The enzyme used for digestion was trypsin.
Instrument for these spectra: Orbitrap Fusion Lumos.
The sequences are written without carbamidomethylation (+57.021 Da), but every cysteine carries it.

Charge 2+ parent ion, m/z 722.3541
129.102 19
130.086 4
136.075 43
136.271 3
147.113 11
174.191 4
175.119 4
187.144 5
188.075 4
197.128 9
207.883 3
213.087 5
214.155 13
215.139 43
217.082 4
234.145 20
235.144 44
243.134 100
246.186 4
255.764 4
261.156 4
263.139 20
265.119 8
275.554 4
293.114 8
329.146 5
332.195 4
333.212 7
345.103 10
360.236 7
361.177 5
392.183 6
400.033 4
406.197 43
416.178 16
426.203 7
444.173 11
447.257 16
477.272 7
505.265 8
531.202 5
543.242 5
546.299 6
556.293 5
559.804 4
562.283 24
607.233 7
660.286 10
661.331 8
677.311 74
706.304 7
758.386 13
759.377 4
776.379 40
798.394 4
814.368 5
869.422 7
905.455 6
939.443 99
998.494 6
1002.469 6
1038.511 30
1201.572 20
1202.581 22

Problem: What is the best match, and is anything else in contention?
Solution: LEYVYVN(+0.98)DNVSK, 99%

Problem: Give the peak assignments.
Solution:
- y1-H2O, 129.102
- y1-NH3, 130.086
- Y immonium, 136.075
- y1, 147.113
- a2, 215.139
- y2, 234.145
- internal-YV-CO, 235.144
- b2, 243.134
- internal-YV, 263.139
- internal-EY-CO, 265.119
- internal-EY, 293.114
- internal-DNV, 329.146
- y3, 333.212
- internal-N(+0.98)DN, 345.103
- internal-EYV, 392.183
- b3, 406.197
- internal-DNVS, 416.178
- internal-YVY, 426.203
- internal-VN(+0.98)DN, 444.173
- y4, 447.257
- a4, 477.272
- b4, 505.265
- y5, 562.283
- y6-NH3, 660.286
- y6, 677.311
- y7, 776.379
- y8, 939.443
- y9, 1038.511
- y10, 1201.572
- y10 iso1, 1202.581

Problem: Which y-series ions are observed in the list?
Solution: y1, y2, y3, y4, y5, y6, y7, y8, y9 and y10.

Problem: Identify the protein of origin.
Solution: YD repeat-containing protein (Fjoh_1170, A5FKR2), residues 170 to 181.

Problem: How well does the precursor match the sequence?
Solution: Since the calculated m/z is 722.3537, the error works out to +0.5 ppm.

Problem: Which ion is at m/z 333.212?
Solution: m/z 333.212 is y3: the last 3 residues (VSK), charge 1+.